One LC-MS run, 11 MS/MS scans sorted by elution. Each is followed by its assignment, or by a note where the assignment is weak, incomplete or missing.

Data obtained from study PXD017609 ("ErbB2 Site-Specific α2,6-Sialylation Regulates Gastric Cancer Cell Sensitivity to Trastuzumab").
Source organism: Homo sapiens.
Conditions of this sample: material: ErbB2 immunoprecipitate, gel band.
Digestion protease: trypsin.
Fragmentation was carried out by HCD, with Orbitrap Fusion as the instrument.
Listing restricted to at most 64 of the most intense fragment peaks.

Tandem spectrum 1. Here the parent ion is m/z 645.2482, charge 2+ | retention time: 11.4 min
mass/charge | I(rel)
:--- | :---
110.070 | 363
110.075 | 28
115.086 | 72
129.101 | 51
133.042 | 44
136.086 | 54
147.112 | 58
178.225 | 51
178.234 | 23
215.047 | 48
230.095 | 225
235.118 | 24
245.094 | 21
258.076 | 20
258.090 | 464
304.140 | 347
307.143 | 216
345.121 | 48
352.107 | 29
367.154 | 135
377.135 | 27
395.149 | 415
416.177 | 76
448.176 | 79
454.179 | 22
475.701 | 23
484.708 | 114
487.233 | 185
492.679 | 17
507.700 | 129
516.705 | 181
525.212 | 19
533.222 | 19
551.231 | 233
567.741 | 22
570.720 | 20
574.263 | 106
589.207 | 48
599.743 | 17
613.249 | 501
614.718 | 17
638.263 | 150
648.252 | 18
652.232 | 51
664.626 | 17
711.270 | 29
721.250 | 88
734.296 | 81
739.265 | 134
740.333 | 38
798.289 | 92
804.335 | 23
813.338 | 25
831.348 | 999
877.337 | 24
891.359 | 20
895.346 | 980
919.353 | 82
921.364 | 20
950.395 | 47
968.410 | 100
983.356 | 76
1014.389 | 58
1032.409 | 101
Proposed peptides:
1. [Delta:H(2)C(2)]-AC[Carbamidomethyl]HPC[Carbamidomethyl]SPM[Oxidation]C[Carbamidomethyl]K 90%
Annotated peaks: 831.348 y(7)-CH4SO, 895.346 y(7), 613.249 prec-CH4SO++, 258.090 b(2), 395.149 b(3), 110.070 immonium H, 551.231 y(4), 230.095 a(2), 307.143 y(2), 487.233 y(4)-CH4SO, 516.705 y(8)++, 638.263 y(5), 367.154 a(3), 739.265 b(6), 507.700 y(8)-H2O++, 484.708 y(8)-CH4SO++, 574.263 y(5)-CH4SO, 1032.409 y(8), 968.410 y(8)-CH4SO, 798.289 y(6), 721.250 b(6)-H2O, 919.353 b(8)-CH4SO, 734.296 y(6)-CH4SO, 448.176 y(7)++, 416.177 y(7)-CH4SO++, 983.356 b(8), 1014.389 y(8)-H2O, 147.112 y(1), 652.232 b(5), 129.101 y(1)-H2O, 345.121 internal PC[Carbamidomethyl]S, 589.207 internal PC[Carbamidomethyl]SPM[Oxidation], 133.042 immonium C(cam), 711.270 a(6), 377.135 b(3)-H2O, 877.337 y(7)-H2O, 235.118 internal HP, 454.179 y(3), 245.094 internal PM[Oxidation], 533.222 y(4)-H2O

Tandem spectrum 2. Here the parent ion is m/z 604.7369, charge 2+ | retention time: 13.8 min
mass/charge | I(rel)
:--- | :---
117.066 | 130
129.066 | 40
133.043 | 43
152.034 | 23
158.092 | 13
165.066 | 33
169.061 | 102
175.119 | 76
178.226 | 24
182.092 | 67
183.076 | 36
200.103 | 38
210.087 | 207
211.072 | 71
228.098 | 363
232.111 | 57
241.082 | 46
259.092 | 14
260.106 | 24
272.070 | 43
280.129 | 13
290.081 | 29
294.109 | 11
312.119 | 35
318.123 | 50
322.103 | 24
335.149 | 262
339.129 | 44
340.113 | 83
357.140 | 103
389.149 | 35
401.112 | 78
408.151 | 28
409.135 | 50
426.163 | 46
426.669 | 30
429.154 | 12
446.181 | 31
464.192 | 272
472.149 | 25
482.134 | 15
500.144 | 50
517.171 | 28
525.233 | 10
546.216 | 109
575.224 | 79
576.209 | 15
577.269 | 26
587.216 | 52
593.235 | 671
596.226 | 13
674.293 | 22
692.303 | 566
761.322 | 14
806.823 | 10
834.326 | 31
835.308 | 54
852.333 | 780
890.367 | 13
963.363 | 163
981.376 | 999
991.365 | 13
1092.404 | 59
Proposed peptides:
1. [Acetyl]-GQEC[Carbamidomethyl]VEEC[Carbamidomethyl]R 70%
2. other 30%
Annotated peaks: 981.376 y(7), 852.333 y(6), 593.235 y(4), 692.303 y(5), 228.098 b(2), 464.192 y(3), 335.149 y(2), 210.087 b(2)-H2O, 963.363 y(7)-H2O, 546.216 y(8)-H2O++, 357.140 b(3), 340.113 b(3)-NH3, 575.224 y(4)-H2O, 175.119 y(1), 211.072 b(2)-NH3, 1092.404 y(8)-NH3, 232.111 internal C[Carbamidomethyl]V-CO, 835.308 y(6)-NH3, 500.144 b(4)-NH3, 318.123 y(2)-NH3, 241.082 internal EE-H2O, 339.129 b(3)-H2O, 272.070 internal EC[Carbamidomethyl]-H2O, 133.043 immonium C(cam), 200.103 a(2), 389.149 internal EC[Carbamidomethyl]V, 446.181 y(3)-H2O, 834.326 y(6)-H2O, 426.669 y(6)++, 290.081 internal EC[Carbamidomethyl], 517.171 b(4), 260.106 internal C[Carbamidomethyl]V, 674.293 y(5)-H2O, 576.209 y(4)-NH3, 259.092 internal EE, 596.226 prec-NH3++, 158.092 y(1)-NH3

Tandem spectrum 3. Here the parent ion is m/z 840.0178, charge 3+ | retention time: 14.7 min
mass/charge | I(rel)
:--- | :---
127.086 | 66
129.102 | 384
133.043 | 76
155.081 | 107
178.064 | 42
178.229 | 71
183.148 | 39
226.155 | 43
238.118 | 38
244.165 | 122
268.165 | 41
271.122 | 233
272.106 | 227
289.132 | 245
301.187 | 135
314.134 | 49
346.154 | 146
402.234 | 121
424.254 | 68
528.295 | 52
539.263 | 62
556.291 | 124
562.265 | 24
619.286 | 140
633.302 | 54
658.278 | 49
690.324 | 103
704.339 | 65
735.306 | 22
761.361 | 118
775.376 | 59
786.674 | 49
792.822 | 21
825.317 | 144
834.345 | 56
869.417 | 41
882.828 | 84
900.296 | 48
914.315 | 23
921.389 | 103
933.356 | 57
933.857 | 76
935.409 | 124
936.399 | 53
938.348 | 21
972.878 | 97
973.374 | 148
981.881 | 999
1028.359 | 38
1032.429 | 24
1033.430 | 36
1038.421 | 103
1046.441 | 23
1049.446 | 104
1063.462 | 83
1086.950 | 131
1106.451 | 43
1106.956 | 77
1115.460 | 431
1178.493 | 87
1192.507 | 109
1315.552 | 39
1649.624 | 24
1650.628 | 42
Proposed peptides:
1. C[Carbamidomethyl]KGPLPTDC[Carbamidomethyl]C[Propionamide]HEQC[Carbamidomethyl]AAGC[Carbamidomethyl]TGPK 90%
Annotated peaks: 981.881 y(17)++, 1115.460 y(20)++, 129.102 y(1)-H2O, 289.132 b(2), 271.122 b(2)-H2O, 272.106 b(2)-NH3, 973.374 y(17)-NH3++, 346.154 b(3), 825.317 y(14)++, 619.286 y(6), 301.187 y(3), 1086.950 y(19)++, 556.291 b(5), 244.165 y(2), 402.234 y(4), 761.361 y(8), 155.081 internal GP, 1049.446 y(10), 690.324 y(7), 1038.421 y(18)++, 921.389 y(9), 972.878 y(17)-H2O++, 1178.493 y(11), 882.828 y(15)++, 1106.956 y(20)-NH3++, 933.857 y(16)++ iso1, 133.043 a(1), 127.086 internal GP-CO, 539.263 b(5)-NH3, 933.356 y(16)++, 834.345 prec-NH3+++, 528.295 a(5), 314.134 internal PTD, 786.674 y(21)+++, 658.278 y(12)++, 226.155 y(2)-H2O, 1106.451 y(20)-H2O++, 1650.628 y(14) iso1, 268.165 internal GPL, 869.417 b(8), 1315.552 y(12), 1649.624 y(14), 562.265 y(5), 1032.429 y(10)-NH3, 735.306 b(12)++

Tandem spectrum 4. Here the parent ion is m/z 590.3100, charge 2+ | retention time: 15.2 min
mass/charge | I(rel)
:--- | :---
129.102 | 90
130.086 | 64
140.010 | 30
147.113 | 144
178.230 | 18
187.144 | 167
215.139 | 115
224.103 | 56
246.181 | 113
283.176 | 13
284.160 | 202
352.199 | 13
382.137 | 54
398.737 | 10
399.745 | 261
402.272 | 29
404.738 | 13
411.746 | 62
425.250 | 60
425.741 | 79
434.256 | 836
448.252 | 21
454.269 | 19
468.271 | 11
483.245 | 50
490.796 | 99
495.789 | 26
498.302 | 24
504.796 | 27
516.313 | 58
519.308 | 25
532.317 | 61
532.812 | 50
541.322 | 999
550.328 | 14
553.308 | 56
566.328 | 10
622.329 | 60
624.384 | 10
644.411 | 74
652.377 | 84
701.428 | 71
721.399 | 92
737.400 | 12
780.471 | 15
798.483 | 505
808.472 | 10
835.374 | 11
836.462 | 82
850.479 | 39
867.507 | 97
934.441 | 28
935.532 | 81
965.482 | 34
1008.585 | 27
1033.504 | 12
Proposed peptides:
1. TLS[Phospho]PGKNGVVK 99%
Annotated peaks: 541.322 prec-H3PO4++, 434.256 y(9)-H3PO4++, 798.483 y(8), 399.745 y(8)++, 284.160 b(3)-H3PO4, 187.144 a(2), 147.113 y(1), 215.139 b(2), 246.181 y(2), 490.796 y(10)-H3PO4++, 867.507 y(9)-H3PO4, 129.102 y(1)-H2O, 836.462 b(9)-H3PO4, 935.532 b(10)-H3PO4, 644.411 y(6), 701.428 y(7), 130.086 y(1)-NH3, 516.313 y(5), 553.308 internal PGKNGV, 382.137 b(3), 483.245 y(9)++, 965.482 y(9), 402.272 y(4), 934.441 b(9), 283.176 internal PGK, 1033.504 b(10), 737.400 b(8)-H3PO4, 468.271 b(10)-H3PO4++, 835.374 b(8), 566.328 b(6)-H3PO4

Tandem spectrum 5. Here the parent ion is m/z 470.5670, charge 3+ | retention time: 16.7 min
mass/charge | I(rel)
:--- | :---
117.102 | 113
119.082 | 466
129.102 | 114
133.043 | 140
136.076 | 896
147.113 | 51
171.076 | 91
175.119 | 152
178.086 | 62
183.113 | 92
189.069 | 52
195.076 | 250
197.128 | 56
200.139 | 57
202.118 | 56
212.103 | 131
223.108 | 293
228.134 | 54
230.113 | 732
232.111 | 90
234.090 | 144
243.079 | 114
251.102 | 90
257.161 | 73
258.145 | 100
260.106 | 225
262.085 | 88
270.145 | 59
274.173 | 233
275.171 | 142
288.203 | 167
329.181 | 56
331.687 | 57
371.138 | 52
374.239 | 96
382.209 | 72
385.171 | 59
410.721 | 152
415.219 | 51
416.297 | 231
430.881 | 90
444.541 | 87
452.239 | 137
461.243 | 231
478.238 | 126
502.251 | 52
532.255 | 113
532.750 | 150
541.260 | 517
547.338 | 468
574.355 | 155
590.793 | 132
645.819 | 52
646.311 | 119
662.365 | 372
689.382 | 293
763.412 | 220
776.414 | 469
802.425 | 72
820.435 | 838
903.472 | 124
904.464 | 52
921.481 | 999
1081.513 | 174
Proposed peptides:
1. TQVC[Carbamidomethyl]TGTDMKLR 99%
Annotated peaks: 921.481 y(8), 820.435 y(7), 230.113 b(2), 541.260 y(9)++, 547.338 y(4), 662.365 y(5), 274.173 y(4)++, 416.297 y(3), 461.243 y(8)++, 260.106 internal VC[Carbamidomethyl], 763.412 y(6), 1081.513 y(9), 288.203 y(2), 175.119 y(1), 410.721 y(7)++, 532.750 y(9)-NH3++, 234.090 internal C[Carbamidomethyl]T-CO, 133.043 immonium C(cam), 452.239 y(8)-H2O++, 590.793 y(10)++, 212.103 b(2)-H2O, 903.472 y(8)-H2O, 646.311 y(11)-NH3++, 532.255 y(9)-H2O++, 232.111 internal VC[Carbamidomethyl]-CO, 262.085 internal C[Carbamidomethyl]T, 382.209 y(6)++, 802.425 y(7)-H2O, 331.687 y(5)++, 200.139 y(3)-NH3++, 329.181 b(3), 202.118 a(2), 228.134 internal QV, 645.819 y(11)-H2O++

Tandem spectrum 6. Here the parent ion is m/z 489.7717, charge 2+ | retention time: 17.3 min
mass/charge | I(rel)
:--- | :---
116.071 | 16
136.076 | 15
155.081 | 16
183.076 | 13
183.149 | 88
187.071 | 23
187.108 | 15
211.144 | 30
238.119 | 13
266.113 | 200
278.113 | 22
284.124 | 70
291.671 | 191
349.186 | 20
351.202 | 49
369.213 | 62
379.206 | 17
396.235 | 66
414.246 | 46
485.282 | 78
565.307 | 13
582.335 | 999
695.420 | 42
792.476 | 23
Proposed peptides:
1. EGPLPAARPA 99%
Annotated peaks: 582.335 y(6), 266.113 b(3)-H2O, 291.671 y(6)++, 183.149 internal PL-CO, 485.282 y(5), 284.124 b(3), 396.235 y(4)-H2O, 414.246 y(4), 695.420 y(7), 211.144 internal PL, 792.476 y(8), 187.071 b(2), 155.081 internal GP, 187.108 y(2)

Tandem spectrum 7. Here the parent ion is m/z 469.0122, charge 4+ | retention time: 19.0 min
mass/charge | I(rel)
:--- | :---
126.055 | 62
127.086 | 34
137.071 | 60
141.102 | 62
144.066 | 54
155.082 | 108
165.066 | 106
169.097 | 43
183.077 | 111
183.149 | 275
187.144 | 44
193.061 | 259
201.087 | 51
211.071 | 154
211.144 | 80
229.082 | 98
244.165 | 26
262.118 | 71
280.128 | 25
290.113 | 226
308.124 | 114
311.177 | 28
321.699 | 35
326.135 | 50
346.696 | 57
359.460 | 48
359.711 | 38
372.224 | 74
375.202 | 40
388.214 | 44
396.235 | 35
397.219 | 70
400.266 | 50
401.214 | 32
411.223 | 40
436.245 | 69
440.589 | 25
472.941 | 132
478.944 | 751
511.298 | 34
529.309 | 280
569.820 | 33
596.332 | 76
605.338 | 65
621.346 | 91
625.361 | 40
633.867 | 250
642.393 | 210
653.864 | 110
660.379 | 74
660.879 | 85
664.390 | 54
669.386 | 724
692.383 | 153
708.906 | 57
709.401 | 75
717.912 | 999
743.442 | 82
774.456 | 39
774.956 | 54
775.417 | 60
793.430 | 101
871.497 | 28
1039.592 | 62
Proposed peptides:
1. [Acetyl]-EGPLPAARPAGATLERPK 75%
2. other 25%
Annotated peaks: 717.912 y(14)++, 478.944 y(14)+++, 669.386 y(13)++, 529.309 y(4), 183.149 internal PL-CO, 633.867 y(12)++, 642.393 y(5), 211.071 b(2)-H2O, 308.124 b(3)-H2O, 155.082 internal GP, 229.082 b(2), 660.879 y(13)-NH3++, 743.442 y(6), 211.144 internal PL, 709.401 y(14)-NH3++, 372.224 y(6)++, 660.379 y(13)-H2O++, 141.102 internal PA-CO, 1039.592 y(10), 708.906 y(14)-H2O++, 144.066 a(1), 774.956 y(15)++ iso1, 201.087 a(2), 326.135 b(3), 400.266 y(3), 169.097 internal PA, 625.361 y(5)-NH3, 774.456 y(15)++, 321.699 y(5)++, 396.235 internal PAAR, 127.086 internal GP-CO, 511.298 y(4)-H2O, 871.497 y(8), 244.165 y(2)

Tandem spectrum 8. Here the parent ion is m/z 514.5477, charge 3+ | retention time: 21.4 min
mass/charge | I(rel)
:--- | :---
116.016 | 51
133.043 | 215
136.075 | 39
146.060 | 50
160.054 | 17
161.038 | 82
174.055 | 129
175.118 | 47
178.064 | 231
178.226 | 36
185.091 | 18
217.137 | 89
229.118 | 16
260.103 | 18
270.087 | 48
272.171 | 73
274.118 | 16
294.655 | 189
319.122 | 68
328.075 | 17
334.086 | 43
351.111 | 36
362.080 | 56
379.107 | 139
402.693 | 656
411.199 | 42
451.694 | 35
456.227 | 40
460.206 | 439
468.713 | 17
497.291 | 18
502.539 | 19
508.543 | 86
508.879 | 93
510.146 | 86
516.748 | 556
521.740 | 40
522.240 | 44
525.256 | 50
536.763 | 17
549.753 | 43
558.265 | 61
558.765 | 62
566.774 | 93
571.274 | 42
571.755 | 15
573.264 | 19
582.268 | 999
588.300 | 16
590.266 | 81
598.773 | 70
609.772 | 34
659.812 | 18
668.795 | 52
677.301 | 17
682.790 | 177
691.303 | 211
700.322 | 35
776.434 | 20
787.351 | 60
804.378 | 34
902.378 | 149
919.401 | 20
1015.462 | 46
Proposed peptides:
1. C[Carbamidomethyl]W[Dioxidation]MIDSEC[Carbamidomethyl]RPR 90%
Annotated peaks: 582.268 y(9)++, 402.693 y(6)++, 516.748 y(8)++, 460.206 y(7)++, 133.043 a(1), 691.303 y(10)++, 294.655 y(4)++, 682.790 y(10)-NH3++, 902.378 y(7)-NH3, 379.107 b(2), 508.879 prec-H2O+++ iso1, 508.543 prec-H2O+++, 510.146 b(3), 272.171 y(2), 787.351 y(6)-NH3, 175.118 y(1), 1015.462 y(8)-NH3, 571.274 y(4)-NH3, 351.111 a(2), 451.694 y(7)-NH3++, 700.322 y(5)-NH3, 804.378 y(6), 919.401 y(7), 573.264 y(9)-H2O++, 229.118 internal ID, 588.300 y(4)

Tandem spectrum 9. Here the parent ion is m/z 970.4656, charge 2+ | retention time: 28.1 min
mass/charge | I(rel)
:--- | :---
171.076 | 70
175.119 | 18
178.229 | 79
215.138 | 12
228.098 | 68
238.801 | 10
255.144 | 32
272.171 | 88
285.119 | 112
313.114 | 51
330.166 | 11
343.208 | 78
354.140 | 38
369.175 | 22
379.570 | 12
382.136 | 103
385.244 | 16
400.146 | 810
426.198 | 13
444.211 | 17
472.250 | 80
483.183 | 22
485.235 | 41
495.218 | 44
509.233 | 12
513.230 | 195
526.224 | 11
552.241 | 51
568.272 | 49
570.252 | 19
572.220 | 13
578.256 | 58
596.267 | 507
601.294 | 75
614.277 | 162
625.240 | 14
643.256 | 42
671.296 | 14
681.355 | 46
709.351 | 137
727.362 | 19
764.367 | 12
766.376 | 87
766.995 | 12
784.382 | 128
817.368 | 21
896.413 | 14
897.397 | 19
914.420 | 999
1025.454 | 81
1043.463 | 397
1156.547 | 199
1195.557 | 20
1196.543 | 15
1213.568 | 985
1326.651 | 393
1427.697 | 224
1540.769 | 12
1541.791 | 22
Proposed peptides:
1. [Delta:H(2)C(2)]-SGGGDLTLGLEPSEEEAPR 90%
Annotated peaks: 914.420 y(8), 1213.568 y(11), 400.146 b(5), 596.267 b(7)-H2O, 1043.463 y(9), 1326.651 y(12), 1427.697 y(13), 1156.547 y(10), 513.230 b(6), 614.277 b(7), 709.351 b(8)-H2O, 784.382 b(9), 285.119 b(4), 382.136 b(5)-H2O, 272.171 y(2), 766.376 b(9)-H2O, 1025.454 y(9)-H2O, 472.250 y(4), 343.208 y(3), 601.294 y(5), 171.076 b(2), 228.098 b(3), 495.218 b(6)-H2O, 643.256 internal PSEEEA, 485.235 a(6), 255.144 y(2)-NH3, 817.368 y(7), 1195.557 y(11)-H2O, 727.362 b(8), 897.397 y(8)-NH3, 175.119 y(1), 385.244 internal LTLG, 1196.543 y(11)-NH3, 896.413 y(8)-H2O, 572.220 internal PSEEE, 215.138 internal LT, 330.166 internal DLT

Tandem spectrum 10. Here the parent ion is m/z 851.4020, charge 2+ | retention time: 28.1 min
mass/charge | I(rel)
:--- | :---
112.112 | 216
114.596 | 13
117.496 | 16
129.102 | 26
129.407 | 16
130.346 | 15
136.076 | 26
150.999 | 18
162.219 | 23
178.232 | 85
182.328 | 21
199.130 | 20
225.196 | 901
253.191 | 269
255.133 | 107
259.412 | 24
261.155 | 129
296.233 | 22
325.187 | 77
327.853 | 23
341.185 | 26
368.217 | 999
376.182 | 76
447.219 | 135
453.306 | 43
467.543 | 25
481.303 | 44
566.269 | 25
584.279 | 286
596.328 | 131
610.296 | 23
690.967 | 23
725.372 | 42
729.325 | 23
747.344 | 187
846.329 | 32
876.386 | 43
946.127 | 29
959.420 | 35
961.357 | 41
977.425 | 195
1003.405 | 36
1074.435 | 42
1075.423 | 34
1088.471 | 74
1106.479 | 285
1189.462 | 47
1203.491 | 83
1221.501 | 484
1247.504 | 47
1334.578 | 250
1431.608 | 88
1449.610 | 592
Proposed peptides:
1. [Delta:H(2)C(2)]-LLDIDETEYHADGGK 85%
2. other 15%
Annotated peaks: 368.217 b(3), 225.196 a(2), 1449.610 y(13), 1221.501 y(11), 584.279 y(6), 1106.479 y(10), 253.191 b(2), 1334.578 y(12), 112.112 a(1), 977.425 y(9), 747.344 y(7), 447.219 y(5), 596.328 b(5), 261.155 y(3), 1431.608 y(13)-H2O, 1203.491 y(11)-H2O, 376.182 y(4), 1088.471 y(10)-H2O, 481.303 b(4), 876.386 y(8), 453.306 a(4), 725.372 b(6), 959.420 y(9)-H2O, 129.102 y(1)-H2O, 136.076 immonium Y, 566.269 y(6)-H2O, 729.325 y(7)-H2O

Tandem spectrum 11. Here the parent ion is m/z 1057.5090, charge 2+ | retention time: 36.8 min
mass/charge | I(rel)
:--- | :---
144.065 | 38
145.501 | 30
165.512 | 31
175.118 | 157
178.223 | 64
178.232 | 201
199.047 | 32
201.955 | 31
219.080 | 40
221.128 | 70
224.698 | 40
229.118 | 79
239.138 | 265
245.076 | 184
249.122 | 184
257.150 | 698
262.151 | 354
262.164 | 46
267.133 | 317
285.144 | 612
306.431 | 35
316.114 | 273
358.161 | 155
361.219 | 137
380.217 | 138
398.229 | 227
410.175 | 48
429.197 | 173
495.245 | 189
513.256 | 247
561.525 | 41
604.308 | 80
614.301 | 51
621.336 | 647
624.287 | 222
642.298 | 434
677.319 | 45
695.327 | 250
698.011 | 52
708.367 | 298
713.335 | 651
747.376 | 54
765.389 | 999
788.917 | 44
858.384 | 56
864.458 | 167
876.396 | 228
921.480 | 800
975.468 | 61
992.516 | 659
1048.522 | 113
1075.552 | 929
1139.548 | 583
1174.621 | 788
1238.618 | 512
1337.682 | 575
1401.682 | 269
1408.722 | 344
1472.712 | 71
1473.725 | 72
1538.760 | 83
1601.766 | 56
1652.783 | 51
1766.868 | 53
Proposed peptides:
1. [Acetyl]-EILDEAYVM[Oxidation]AGVGSPYVSR 80%
2. other 20%
Annotated peaks: 765.389 y(7), 1075.552 y(11)-CH4SO, 921.480 y(9), 1174.621 y(12)-CH4SO, 257.150 a(2), 992.516 y(10), 713.335 b(6), 621.336 y(5), 285.144 b(2), 1139.548 y(11), 1337.682 y(13)-CH4SO, 1238.618 y(12), 642.298 b(5), 262.151 y(2), 1408.722 y(14)-CH4SO, 267.133 b(2)-H2O, 708.367 y(6), 316.114 internal DEA, 1401.682 y(13), 695.327 b(6)-H2O, 513.256 b(4), 876.396 b(7), 398.229 b(3), 624.287 b(5)-H2O, 495.245 b(4)-H2O, 245.076 internal DE, 429.197 internal LDEA, 864.458 y(8), 175.118 y(1), 358.161 internal LDE, 380.217 b(3)-H2O, 361.219 y(3), 604.308 y(5)-NH3, 229.118 internal LD, 1473.725 y(14) iso1, 1472.712 y(14), 975.468 b(8), 858.384 b(7)-H2O, 1601.766 y(15), 747.376 y(7)-H2O, 1652.783 y(16)-CH4SO, 614.301 a(5), 410.175 internal YVM[Oxidation], 219.080 internal M[Oxidation]A, 144.065 a(1)